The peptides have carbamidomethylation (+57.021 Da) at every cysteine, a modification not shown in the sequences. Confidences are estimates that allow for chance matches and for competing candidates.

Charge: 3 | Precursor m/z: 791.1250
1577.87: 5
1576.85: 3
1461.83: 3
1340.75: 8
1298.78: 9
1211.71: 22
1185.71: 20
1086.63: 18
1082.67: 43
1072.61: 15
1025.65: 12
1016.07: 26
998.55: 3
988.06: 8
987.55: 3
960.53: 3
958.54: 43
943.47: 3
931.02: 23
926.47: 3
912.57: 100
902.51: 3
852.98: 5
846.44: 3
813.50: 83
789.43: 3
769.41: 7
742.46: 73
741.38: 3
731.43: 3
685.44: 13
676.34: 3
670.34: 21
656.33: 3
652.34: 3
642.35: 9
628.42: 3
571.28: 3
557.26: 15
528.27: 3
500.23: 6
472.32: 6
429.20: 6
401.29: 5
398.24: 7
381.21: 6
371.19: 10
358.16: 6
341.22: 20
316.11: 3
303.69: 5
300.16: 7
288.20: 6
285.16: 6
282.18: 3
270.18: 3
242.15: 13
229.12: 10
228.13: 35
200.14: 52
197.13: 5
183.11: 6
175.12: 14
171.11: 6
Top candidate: NLLGIGVQDYIVKPLTVELMR
Estimated confidence: high
Alternatives: none close
Formula: C108H183N27O30S
Calculated monoisotopic mass: 2370.3345 Da
Mass error: +7.9 ppm
Share of listed intensity explained: 36%
Bond coverage: 12 of 20
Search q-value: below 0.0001
Order not shown by the fragments: N1-L2, Q8-D9, P14-M20
Fragment assignments: [(175.12, "y1"), (958.54, "y8"), (1086.63, "y9"), (1185.71, "y10"), (1298.78, "y11"), (1461.83, "y12"), (731.43, "y12(2+)"), (852.98, "y14(2+)"), (902.51, "y15(2+)"), (931.02, "y16(2+)"), (987.55, "y17(2+)"), (1016.07, "y18(2+)"), (1072.61, "y19(2+)"), (228.13, "b2"), (341.22, "b3"), (398.24, "b4"), (381.21, "b4-NH3"), (200.14, "a2"), (270.18, "int(IGV)"), (285.16, "int(GVQ)")]

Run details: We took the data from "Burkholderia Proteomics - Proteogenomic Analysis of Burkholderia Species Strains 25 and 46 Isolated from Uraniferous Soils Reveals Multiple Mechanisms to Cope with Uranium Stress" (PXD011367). Sample species: Burkholderia sp. H5.7(2011). Recorded for this sample: strain: SRS-46; genome: SAMN08567954; material: cells; treatment: untreated (no uranium); dose: 0 µM uranium; time: 1 day; medium: 4 M medium with 0.04% yeast extract. Proteins were digested with trypsin. Tandem mass spectra were obtained on Q Exactive.